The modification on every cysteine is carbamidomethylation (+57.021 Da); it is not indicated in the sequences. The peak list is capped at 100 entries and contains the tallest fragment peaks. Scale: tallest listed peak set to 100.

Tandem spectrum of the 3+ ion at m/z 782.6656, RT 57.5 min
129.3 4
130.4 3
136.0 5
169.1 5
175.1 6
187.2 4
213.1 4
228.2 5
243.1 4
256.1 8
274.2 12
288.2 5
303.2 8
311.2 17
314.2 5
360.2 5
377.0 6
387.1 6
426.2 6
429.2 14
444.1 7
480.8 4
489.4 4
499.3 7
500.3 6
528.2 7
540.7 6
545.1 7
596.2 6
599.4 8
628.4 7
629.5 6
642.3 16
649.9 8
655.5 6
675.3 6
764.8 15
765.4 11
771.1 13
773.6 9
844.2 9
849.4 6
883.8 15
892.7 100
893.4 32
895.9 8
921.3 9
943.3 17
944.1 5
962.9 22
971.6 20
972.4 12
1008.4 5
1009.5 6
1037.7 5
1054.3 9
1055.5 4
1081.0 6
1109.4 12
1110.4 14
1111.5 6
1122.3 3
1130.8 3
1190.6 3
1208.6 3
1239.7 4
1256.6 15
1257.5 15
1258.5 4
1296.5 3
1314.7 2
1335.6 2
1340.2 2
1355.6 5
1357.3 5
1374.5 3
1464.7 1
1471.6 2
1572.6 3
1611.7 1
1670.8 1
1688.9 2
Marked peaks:
ion	m/z
b2-H2O	169.1
y1	175.1
b2	187.2
b3-H2O	256.1
b3	274.2
y2	303.2
b4-H2O	387.1
b5-H2O	444.1
y4	489.4
b7-H2O or y17-H2O+++	642.3
y14++	844.2
y15-H2O++ or y15-NH3++	883.8
y15++	892.7
y16++	943.3
y17-H2O++ or y17-NH3++	962.9
y17++	971.6
y8	1008.4
y9	1109.4
y10	1256.6
y11	1355.6
Candidates:
1. EGSMGTPDTDVFTCTEEGEKR, probability 99%
Chemical formula: C94H148N26O40S2
Explained intensity: 43%
Bonds covered: 13 of 20
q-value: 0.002
Protein's organism: Danio rerio
Observed mass: 2344.975 Da
Order not shown by the fragments: E1-G2, D8-D10, C14-E17, G18-E19

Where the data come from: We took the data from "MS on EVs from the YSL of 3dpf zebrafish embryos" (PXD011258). Organism(s): Danio rerio. Recorded for this sample: material: extracellular vesicles. For digestion, trypsin was used. Setup: LTQ Orbitrap, HCD. MS2 resolution: low (0.5 m/z tolerance).